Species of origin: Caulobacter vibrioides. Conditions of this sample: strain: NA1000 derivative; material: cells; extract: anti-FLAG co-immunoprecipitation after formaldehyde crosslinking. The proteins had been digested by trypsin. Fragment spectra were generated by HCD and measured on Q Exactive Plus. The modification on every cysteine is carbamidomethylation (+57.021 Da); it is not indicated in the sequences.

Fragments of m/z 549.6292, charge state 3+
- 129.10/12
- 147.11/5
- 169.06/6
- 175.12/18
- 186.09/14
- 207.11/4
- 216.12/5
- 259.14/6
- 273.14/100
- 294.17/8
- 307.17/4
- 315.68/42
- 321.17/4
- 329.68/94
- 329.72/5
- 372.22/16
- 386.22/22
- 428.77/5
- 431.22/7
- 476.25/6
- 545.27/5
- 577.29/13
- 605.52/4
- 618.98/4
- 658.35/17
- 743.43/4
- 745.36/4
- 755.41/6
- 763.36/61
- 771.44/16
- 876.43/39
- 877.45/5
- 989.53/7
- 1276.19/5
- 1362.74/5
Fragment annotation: y1 +R 175.12; y4 +TAE 476.25; y5 +T 577.29; y7 +GE 763.36; y8 +I 876.43; y9 +L 989.53; b2 +RH 294.17; b3 +H 431.22; b3++ 216.12; b4 +N 545.27; b4++ 273.14; b5 +L 658.35; b5++ 329.68; b6 +L 771.44; b6++ 386.22; b3-H2O++ 207.11; b5-NH3++ 321.17
Possible sequences:
* RHHNLLIGETTAER (prob. 99%)
Modifications: none | Calculated mass: 1645.8649 Da | Backbone bonds with an ion: 9 of 13 | From protein: Cell shape-determining protein MreB (mreB, A0A0H3C7V4) | Taxon: Caulobacter vibrioides | Neutral mass: 1645.866 Da | Residues whose order the peaks leave open: R1-H2, G8-E9, T11-E13